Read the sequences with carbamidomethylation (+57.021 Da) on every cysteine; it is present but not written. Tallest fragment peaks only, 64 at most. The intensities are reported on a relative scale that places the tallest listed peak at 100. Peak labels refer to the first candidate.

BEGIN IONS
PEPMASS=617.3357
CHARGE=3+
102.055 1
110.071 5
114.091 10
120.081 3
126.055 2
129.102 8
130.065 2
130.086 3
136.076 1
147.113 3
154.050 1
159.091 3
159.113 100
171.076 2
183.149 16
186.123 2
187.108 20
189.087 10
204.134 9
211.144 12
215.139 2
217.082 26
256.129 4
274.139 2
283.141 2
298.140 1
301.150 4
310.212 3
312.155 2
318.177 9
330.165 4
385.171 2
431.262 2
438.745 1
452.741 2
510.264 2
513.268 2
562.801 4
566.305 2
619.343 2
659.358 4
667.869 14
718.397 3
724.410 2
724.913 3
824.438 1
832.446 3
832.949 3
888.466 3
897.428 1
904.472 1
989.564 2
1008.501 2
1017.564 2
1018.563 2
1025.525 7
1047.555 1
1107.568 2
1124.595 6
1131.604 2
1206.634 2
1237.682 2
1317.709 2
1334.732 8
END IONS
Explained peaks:
| m/z | ion |
|---|---|
| 147.11 | y1 +K |
| 204.13 | y2 +G |
| 318.18 | y3 +N |
| 431.26 | y4 +L |
| 888.47 | y7 +RDW |
| 1025.53 | y8 +H |
| 513.27 | y8 2+ |
| 1124.60 | y9 +V |
| 562.80 | y9 2+ |
| 1237.68 | y10 +I |
| 619.34 | y10 2+ |
| 1334.73 | y11 +P |
| 667.87 | y11 2+ |
| 724.41 | y12 2+ +L |
| 832.45 | y14 2+ +SE |
| 187.11 | b2 +SV |
| 274.14 | b3 +S |
| 129.10 | y1-H2O |
| 130.09 | y1-NH3 |
| 186.12 | y2-H2O |
| 301.15 | y3-NH3 |
| 1008.50 | y8-NH3 |
| 1107.57 | y9-NH3 |
| 1317.71 | y11-NH3 |
| 659.36 | y11-NH3 2+ |
| 256.13 | b3-H2O |
| 385.17 | b4-H2O |
| 159.11 | a2 |
| 183.15 | internal LP-CO |
| 189.09 | internal SE-CO |
| 211.14 | internal LP |
| 217.08 | internal SE |
| 310.21 | internal PIV |
| 312.16 | internal SEL-H2O |
| 330.17 | internal SEL |
| 718.40 | internal PIVHRD |
| 102.06 | immonium E |
| 110.07 | immonium H |
| 159.09 | immonium W |
| 724.91 | y12 2+ iso1 |
| 832.95 | y14 2+ iso1 |
Candidate: SVSELPIVHRDWLNGK (confidence 0.99)
Elemental formula: C83H132N24O24 | Calculated monoisotopic mass: 1848.9846 Da | Backbone bonds with an ion: 12 of 15 | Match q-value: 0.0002 | Residues the ladder does not order: S1-V2, R10-W12

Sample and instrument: organism=Rattus norvegicus. Experimental condition: method: nanoLC-MS/MS, data-dependent acquisition, label-free. Peptides were produced with trypsin as the protease.